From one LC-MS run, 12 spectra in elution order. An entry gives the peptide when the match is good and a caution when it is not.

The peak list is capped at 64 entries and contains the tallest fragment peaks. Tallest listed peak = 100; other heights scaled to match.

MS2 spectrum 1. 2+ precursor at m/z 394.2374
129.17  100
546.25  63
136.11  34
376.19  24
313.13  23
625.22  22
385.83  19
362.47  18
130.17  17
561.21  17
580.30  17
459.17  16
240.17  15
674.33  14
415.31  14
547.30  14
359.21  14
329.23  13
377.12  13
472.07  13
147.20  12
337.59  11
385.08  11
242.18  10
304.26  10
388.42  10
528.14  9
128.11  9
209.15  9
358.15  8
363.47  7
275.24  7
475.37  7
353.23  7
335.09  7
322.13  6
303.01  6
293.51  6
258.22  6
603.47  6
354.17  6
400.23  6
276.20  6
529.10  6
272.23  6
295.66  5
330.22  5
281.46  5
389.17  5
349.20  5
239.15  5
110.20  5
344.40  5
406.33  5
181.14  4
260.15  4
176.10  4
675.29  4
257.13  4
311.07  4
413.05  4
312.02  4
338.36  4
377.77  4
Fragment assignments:
ion	m/z
y1-18	129.17
y1	147.20
b2	242.18
y2	260.15
b3	313.13
precursor-18^2	385.08
y3	388.42
b4	400.23
y4	475.37
b5	528.14
y5	546.25
y5 M+1	547.30
Proposed peptide: QLASQLK (90%); or LKSPSQK (5%)
The fragments do not clearly separate these candidates.

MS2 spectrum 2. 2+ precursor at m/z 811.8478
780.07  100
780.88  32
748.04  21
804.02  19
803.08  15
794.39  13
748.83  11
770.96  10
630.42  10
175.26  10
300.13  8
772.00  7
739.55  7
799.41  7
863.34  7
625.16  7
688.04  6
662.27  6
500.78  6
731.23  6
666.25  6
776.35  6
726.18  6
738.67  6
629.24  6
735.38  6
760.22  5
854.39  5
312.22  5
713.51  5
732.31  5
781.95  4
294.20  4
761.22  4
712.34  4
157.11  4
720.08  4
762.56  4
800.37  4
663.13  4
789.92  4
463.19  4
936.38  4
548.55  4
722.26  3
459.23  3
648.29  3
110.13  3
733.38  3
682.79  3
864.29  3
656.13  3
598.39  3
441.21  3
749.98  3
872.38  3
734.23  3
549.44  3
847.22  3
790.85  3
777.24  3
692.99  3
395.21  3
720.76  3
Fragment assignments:
ion	m/z
H immonium	110.13
y1	175.26
y2-18	294.20
b3	300.13
y2	312.22
y3-18	441.21
y3	459.23
b4	463.19
y5	629.24
y10^2	662.27
b6	760.22
precursor-18^2	803.08
b7	847.22
y7	863.34
y7 M+1	864.29
Proposed peptide: ALDYC[Carbamidomethyl]HSM[Oxidation]GIM[Oxidation]HR (99%)

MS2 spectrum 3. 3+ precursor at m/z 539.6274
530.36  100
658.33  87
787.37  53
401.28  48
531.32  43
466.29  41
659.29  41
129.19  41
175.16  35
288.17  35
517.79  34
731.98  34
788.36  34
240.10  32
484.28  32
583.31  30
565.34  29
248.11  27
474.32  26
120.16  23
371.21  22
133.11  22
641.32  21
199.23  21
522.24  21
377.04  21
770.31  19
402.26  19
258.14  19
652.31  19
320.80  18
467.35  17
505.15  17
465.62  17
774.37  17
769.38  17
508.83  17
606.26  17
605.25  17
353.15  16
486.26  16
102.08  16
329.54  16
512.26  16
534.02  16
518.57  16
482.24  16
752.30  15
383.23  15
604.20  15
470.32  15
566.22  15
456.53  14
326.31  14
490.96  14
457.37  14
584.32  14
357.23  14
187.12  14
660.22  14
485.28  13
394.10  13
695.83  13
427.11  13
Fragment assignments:
ion	m/z
a1	102.08
y1	175.16
b2-18	240.10
b2	258.14
y2	288.17
b3-18	353.15
b3	371.21
y3-18	383.23
y6^2	394.10
y3	401.28
b4-18	466.29
b4-18 M+1	467.35
y7^2	474.32
b4	484.28
b4 M+1	485.28
y4-18	512.26
y8^2	517.79
y4	530.36
y4 M+1	531.32
b5-18	565.34
b5-18 M+1	566.22
b5	583.31
b5 M+1	584.32
y5-17	641.32
y5	658.33
y5 M+1	659.29
y6	787.37
y6 M+1	788.36
Proposed peptide: EKLIVSC[Carbamidomethyl]EQEILR (99%)

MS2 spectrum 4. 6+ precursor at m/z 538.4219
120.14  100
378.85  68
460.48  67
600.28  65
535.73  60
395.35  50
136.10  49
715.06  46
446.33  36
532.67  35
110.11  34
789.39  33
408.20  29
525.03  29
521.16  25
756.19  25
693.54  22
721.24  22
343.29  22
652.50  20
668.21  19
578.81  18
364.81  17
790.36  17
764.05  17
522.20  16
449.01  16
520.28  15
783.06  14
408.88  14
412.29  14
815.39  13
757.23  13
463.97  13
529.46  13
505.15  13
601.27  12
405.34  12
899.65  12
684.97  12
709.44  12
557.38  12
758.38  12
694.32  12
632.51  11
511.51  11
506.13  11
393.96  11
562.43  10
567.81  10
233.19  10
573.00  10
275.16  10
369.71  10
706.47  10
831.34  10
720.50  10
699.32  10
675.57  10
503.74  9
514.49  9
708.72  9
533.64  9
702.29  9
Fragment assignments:
ion	m/z
H immonium	110.11
F immonium	120.14
Y immonium	136.10
b2	275.16
b6^2	343.29
b7^2	378.85
y6^2	395.35
b3	412.29
b8^2	460.48
y7^2	463.97
precursor-18^6	535.73
b10^2	562.43
y14^3 or a5	600.28
y10^2	652.50
b13^2	715.06
b7	756.19
b7 M+1	757.23
y6	789.39
y6 M+1	790.36
y14^2	899.65
Proposed peptide: HHHTDGAYFGTGFPHM[Oxidation]LFMVHPEYRPK (95%)

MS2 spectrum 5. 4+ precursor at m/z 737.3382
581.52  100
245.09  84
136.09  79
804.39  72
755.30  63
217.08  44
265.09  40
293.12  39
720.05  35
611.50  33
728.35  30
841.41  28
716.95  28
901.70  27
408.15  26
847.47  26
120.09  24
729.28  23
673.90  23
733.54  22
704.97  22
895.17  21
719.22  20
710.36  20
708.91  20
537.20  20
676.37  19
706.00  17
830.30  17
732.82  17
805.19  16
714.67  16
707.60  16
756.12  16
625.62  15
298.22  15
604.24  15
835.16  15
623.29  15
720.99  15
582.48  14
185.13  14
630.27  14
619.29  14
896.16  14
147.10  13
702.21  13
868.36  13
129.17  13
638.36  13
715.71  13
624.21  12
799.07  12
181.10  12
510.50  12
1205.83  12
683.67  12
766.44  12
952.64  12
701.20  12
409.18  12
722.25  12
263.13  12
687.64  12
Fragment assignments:
ion	m/z
F immonium	120.09
y1-18	129.17
Y immonium	136.09
y1	147.10
a2	217.08
b2	245.09
b3	408.15
y4	510.50
b4	537.20
y10^2	581.52
y5	638.36
y17^3	673.90
y12^2	708.91
y18^3	716.95
y19^3	755.30
y13^2	766.44
y20^3	804.39
y7	868.36
y15^2	895.17
y22^3	901.70
y16^2	952.64
y20^2	1205.83
Proposed peptide: DEYEFDEDDEQDRVPPVDDKHLLK (99%)

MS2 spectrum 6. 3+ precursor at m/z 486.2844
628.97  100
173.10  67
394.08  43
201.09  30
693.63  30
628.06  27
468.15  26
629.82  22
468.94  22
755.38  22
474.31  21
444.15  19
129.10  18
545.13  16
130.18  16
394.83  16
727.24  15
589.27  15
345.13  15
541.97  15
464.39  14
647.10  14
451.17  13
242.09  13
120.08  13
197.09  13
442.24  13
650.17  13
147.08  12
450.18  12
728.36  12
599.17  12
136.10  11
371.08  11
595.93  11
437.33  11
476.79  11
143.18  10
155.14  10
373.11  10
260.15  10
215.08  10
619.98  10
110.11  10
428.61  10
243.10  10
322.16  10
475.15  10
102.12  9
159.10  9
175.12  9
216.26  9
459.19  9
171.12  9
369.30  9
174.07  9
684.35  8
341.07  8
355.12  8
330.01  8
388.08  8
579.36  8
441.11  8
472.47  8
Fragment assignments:
ion	m/z
y1	147.08
a2	173.10
b2	201.09
y2	260.15
y3	373.11
y4	474.31
y10^2	579.36
y5	589.27
y11^2	628.97
y12^2	693.63
b7	755.38
Proposed peptide: AEVRLEGIDTILK (99%)

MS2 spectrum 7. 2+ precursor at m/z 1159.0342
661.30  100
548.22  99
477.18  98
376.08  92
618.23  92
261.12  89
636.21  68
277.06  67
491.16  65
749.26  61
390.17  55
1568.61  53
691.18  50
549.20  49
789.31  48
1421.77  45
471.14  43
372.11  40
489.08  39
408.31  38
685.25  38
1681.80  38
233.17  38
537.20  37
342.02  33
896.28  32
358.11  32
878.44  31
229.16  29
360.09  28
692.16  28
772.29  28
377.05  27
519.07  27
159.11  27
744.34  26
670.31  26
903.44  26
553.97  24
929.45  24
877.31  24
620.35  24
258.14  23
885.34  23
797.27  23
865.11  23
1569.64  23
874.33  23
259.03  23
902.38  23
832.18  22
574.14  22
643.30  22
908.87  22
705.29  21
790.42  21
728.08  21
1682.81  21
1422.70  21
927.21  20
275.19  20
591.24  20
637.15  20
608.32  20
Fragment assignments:
ion	m/z
y2-17	258.14
b2	261.12
y2	275.19
b3-18	342.02
y3-18	358.11
b3	360.09
y3	376.08
y3 M+1	377.05
b4-18	471.14
y4	477.18
b4	489.08
y5	548.22
b5-18	618.23
b5	636.21
b5 M+1	637.15
y6-18	643.30
y6	661.30
b6	749.26
y7-17	772.29
y7	789.31
y7 M+1	790.42
y8-17	885.34
b7	896.28
y8	902.38
y13	1421.77
y13 M+1	1422.70
y14	1568.61
y14 M+1	1569.64
y15	1681.80
y15 M+1	1682.81
Proposed peptide: EMVEM[Oxidation]LFSDDSDLQLATTQK (99%)

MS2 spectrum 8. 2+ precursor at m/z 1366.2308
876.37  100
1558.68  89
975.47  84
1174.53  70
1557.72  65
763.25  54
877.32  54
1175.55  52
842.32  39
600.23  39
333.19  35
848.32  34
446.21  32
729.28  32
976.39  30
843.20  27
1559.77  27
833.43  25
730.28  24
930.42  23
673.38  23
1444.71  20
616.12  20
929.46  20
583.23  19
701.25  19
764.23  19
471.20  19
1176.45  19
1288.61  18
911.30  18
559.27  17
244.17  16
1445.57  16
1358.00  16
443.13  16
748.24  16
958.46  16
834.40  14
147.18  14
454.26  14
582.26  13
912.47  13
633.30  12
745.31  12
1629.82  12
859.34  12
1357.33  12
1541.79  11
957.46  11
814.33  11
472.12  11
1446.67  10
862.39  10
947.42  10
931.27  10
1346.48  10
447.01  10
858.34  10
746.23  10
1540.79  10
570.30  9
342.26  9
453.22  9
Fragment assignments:
ion	m/z
y1	147.18
b2	244.17
y3	333.19
a4	443.13
y4	446.21
y4 M+1	447.01
b4-18	453.22
b4-17	454.26
b4	471.20
y5	559.27
b5-18	582.26
b5-17	583.23
b5	600.23
y6	673.38
b6-18	745.31
b6	763.25
b6 M+1	764.23
y7	833.43
y7 M+1	834.40
a7	848.32
b7-18	858.34
b7-17	859.34
b7	876.37
b7 M+1	877.32
a8	947.42
b8-18	957.46
b8-17	958.46
b8	975.47
b8 M+1	976.39
y10	1174.53
y10 M+1	1175.55
precursor-18^2	1357.33
b12	1444.71
b12 M+1	1445.57
b13-17	1540.79
b13-17 M+1	1541.79
b13	1557.72
Proposed peptide: KDQVEYLVQQNVIPPFC[Carbamidomethyl]NLLSVK (99%)

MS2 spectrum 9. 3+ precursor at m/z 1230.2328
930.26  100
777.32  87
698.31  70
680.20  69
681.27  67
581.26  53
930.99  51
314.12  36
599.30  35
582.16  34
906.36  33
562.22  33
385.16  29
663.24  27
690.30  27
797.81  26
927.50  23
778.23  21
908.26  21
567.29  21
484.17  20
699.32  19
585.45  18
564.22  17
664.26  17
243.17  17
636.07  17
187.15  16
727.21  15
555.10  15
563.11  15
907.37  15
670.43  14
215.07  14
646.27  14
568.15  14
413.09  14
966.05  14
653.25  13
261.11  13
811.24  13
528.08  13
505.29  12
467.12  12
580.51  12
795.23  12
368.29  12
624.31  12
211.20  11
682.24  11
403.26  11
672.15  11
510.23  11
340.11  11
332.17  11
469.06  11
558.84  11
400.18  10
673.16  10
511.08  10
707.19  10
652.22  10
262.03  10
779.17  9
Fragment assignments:
ion	m/z
a2	187.15
b2	215.07
y2-18	243.17
y2	261.11
b4	400.18
y4	505.29
b5-18 or y9^2	510.23
y10^2	558.84
y5	562.22
y5 M+1	563.11
b6-18	581.26
b6	599.30
y11^2	624.31
y6	690.30
b7	698.31
b7 M+1	699.32
y7	777.32
y7 M+1	778.23
y8	906.36
y8 M+1	907.37
Proposed peptide: TIANQAVPFSAC[Carbamidomethyl]TM[Oxidation]LLDSEVYNMPLESQGDENK (60%); or TIANQAVPFSAC[Carbamidomethyl]TMLLDSEVYNM[Oxidation]PLESQGDENK (40%)
The site of the modification is ambiguous.

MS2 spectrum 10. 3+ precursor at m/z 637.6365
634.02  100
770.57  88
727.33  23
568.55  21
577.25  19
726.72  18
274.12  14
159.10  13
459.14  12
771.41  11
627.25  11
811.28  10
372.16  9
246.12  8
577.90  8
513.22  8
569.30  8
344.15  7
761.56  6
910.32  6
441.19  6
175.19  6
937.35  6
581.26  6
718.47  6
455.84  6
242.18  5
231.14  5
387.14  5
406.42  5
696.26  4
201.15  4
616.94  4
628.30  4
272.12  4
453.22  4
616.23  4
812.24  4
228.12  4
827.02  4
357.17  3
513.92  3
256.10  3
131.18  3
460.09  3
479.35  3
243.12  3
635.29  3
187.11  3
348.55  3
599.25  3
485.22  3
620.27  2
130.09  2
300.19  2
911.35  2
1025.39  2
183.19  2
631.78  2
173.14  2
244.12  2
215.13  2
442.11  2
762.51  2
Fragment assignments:
ion	m/z
W immonium	159.10
y1	175.19
a2	231.14
y2-18	272.12
a3	344.15
b3	372.16
b4-18	441.19
y3	453.22
y7^2	455.84
b4	459.14
b4 M+1	460.09
y8^2	513.22
y9^2	577.25
y4	581.26
b5-18	627.25
y10^2	634.02
y5	696.26
y11^2	727.33
y12^2	770.57
y6	811.28
y6 M+1	812.24
y13^2	827.02
y7	910.32
y7 M+1	911.35
y8	1025.39
Proposed peptide: [Gln->pyro-Glu]-QFISWLQDVDDKYDR (99%)

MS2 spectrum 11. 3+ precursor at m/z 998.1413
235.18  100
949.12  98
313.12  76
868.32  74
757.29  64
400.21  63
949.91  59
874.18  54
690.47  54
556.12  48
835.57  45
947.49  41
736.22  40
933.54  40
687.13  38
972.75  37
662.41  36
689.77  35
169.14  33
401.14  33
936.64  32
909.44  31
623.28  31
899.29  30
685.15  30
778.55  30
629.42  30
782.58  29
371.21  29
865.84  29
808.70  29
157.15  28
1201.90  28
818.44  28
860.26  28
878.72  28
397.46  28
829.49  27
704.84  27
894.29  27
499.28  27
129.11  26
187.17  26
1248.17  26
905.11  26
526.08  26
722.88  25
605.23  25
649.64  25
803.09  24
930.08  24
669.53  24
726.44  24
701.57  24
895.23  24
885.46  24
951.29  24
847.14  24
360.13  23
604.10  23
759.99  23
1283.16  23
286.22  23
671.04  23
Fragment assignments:
ion	m/z
b2	286.22
y2	313.12
y3	400.21
y4	499.28
y5	556.12
b5	629.42
b11^2	689.77
b6	757.29
b15^2	874.18
b24^3	894.29
b16^2	947.49
Proposed peptide: ERTELKPDFFDPASIM[Oxidation]DESVLGVSM[Oxidation]F (90%)

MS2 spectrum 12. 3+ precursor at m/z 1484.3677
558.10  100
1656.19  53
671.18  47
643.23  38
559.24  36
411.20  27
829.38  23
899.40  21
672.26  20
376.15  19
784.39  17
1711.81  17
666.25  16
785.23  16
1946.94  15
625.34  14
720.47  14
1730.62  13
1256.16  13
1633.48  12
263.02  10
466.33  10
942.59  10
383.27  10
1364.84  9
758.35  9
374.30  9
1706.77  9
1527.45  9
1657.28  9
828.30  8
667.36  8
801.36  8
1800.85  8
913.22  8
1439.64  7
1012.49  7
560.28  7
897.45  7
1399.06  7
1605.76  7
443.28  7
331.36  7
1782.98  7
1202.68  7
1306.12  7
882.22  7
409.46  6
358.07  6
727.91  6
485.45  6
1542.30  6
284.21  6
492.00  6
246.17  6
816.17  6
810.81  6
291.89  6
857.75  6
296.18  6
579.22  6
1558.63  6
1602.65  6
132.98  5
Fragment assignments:
ion	m/z
y2	246.17
b3	296.18
y3	383.27
b4	411.20
b5	558.10
b5 M+1	559.24
a6	643.23
y6	666.25
y6 M+1	667.36
b6	671.18
b6 M+1	672.26
y19^3	720.47
y20^3	758.35
b7	784.39
y14^2	801.36
y7	829.38
b8	899.40
y8	942.59
b9	1012.49
y29^2	1656.19
b15-18	1706.77
Proposed peptide: [Gln->pyro-Glu]-QALDM[Oxidation]ILDLEPDEELEDNPNQSDLIEQAAEMLYGLIHAR (90%)

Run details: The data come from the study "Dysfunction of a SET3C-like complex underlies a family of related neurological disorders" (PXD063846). Sample from Mus musculus. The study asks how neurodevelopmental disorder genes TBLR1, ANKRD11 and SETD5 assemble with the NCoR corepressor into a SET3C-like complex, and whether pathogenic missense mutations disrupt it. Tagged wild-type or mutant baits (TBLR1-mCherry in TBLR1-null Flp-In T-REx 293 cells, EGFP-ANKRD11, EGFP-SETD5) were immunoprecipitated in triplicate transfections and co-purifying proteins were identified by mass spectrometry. The sample: material: cells; treatment: bait: wild-type EGFP-ANKRD11. Proteolysis: trypsin. Method used for fragmentation: HCD. The fragment scans are low resolution (about ±0.5 m/z).